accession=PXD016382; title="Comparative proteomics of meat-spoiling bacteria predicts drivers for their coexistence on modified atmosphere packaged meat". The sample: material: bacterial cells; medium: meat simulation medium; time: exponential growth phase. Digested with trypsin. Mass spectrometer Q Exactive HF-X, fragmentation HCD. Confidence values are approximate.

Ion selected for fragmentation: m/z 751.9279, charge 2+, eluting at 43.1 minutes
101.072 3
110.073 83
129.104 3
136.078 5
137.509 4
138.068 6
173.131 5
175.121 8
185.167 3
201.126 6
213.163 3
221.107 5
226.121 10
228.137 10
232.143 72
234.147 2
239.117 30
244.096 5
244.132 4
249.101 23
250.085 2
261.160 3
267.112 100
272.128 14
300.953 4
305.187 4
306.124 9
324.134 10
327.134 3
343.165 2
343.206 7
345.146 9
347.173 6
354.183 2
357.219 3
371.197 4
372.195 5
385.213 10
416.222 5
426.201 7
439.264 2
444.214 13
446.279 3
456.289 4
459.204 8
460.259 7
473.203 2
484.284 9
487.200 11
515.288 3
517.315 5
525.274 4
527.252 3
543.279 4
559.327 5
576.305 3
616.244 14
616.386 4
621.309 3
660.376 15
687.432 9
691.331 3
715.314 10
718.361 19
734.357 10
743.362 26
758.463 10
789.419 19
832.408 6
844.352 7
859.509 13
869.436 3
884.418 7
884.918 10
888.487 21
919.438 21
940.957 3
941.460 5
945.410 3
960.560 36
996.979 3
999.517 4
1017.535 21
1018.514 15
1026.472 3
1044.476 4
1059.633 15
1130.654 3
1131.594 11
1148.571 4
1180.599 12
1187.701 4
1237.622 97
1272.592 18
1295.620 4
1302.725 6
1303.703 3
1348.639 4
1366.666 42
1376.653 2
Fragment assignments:
y1	175.12
y4	446.28
y5	517.32
y6	616.39
y7	687.43
y8	758.46
y9	859.51
y10	960.56
y11	1059.63
y12	1130.65
y13	1187.70
y14	1302.73
b2	201.13
b5	444.21
b6	543.28
b5-H2O	426.20
b6-H2O	525.27
a2	173.13
a5	416.22
a6	515.29
Plausible peptides:
* VTDGAVTTAAVAGTIR (90%)
PTMs: none
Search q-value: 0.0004
Protein match: isochorismate synthase (C122C_1202, A0A9Q3XT26)
Organism: Leuconostoc gasicomitatum
Measured neutral mass: 1501.841 Da
Order taken from the database: V1-T2, G13-I15